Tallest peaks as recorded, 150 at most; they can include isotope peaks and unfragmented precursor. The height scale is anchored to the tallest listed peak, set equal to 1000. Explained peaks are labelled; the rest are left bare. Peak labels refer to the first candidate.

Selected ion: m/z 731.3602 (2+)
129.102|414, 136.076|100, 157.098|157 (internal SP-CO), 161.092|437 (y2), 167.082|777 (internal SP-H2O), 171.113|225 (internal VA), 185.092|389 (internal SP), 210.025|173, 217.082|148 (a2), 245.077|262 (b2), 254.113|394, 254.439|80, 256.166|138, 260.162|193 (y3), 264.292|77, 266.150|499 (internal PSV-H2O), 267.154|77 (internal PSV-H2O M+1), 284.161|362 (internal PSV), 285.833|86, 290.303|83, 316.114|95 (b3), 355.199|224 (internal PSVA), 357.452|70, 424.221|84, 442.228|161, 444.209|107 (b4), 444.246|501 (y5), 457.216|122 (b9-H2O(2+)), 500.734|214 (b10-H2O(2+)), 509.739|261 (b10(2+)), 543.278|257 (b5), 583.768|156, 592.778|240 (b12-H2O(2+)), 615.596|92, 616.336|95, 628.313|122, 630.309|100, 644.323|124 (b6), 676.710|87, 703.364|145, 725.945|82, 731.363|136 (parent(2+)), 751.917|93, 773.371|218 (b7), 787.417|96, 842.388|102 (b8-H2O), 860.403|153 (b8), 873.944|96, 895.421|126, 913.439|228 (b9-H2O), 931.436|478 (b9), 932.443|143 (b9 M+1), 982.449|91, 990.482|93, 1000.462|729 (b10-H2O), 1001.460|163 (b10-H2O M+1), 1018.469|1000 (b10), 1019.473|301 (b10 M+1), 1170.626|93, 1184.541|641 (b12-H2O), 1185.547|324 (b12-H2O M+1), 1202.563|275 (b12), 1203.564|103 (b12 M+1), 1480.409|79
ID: DEAKVTESASPSVAA (99%)
Mods: none | Precursor error: +4.4 ppm | Bond coverage: 11 of 14 | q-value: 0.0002 | Protein: GATOR complex protein MIOS isoform X1 (LOC113501837, A0A7E5WET2) | Location: 154-168 | Protein's organism: Trichoplusia ni | Order not fixed by the main ion series: D1-E2, P11-S12

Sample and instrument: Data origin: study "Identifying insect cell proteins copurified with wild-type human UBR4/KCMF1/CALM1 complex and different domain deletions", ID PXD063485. Organism(s): Trichoplusia ni. Experimental condition: strain: High Five cells; material: purified recombinant human UBR4/KCMF1/CALM1 complex with copurified insect proteins; extract: HisTrap affinity and size-exclusion purification. The proteins had been digested by Asp-N. Precursors were fragmented using HCD; instrument: Orbitrap Exploris 480.